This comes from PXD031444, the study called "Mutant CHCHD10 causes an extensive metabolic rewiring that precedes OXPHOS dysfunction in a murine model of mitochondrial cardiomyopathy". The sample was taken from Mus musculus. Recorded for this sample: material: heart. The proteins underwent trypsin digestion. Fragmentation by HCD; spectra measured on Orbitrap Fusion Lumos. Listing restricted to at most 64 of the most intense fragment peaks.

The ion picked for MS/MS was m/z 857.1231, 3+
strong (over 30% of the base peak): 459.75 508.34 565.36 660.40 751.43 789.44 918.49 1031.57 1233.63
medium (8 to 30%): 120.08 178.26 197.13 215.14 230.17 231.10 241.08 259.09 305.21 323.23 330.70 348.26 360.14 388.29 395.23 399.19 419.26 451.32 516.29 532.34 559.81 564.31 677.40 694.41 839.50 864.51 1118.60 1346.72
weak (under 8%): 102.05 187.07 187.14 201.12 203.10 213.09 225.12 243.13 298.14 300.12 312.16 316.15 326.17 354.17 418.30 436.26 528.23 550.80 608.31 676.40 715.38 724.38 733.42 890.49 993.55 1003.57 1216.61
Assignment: (tmtpro)-NLQEEISDLTEQ(deam)LGEGGK(tmtpro)
Conf.: high
Modifications: a TMTpro tag on the N-terminus, deamidation on Q12 and a TMTpro tag on K18
Chemical formula: C97[13C]14H183N23[15N]4O41
Share of listed intensity explained: 72%
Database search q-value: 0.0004
Peak assignments: 451.32 -> y1; 508.34 -> y2; 565.36 -> y3; 694.41 -> y4; 751.43 -> y5; 864.51 -> y6; 993.55 -> y7; 419.26 -> b1; 532.34 -> b2; 660.40 -> b3; 789.44 -> b4; 918.49 -> b5; 1031.57 -> b6; 1118.60 -> b7; 1233.63 -> b8; 1346.72 -> b9; 676.40 -> y4-18; 733.42 -> y5-18; 1216.61 -> b8-17; 890.49 -> a5; 1003.57 -> a6; 187.07 -> int GE; 187.14 -> int LT-28; 197.13 -> int LT-18; 201.12 -> int IS; 203.10 -> int TE-28; 213.09 -> int TE-18; 215.14 -> int LT; 225.12 -> int EI-18; 231.10 -> int TE; 241.08 -> int EE-18; 243.13 -> int EI; 259.09 -> int EE; 298.14 -> int ISD-18; 316.15 -> int ISD; 360.14 -> int TEQ(deam); 102.05 -> imm E; 305.21 -> cleaved tag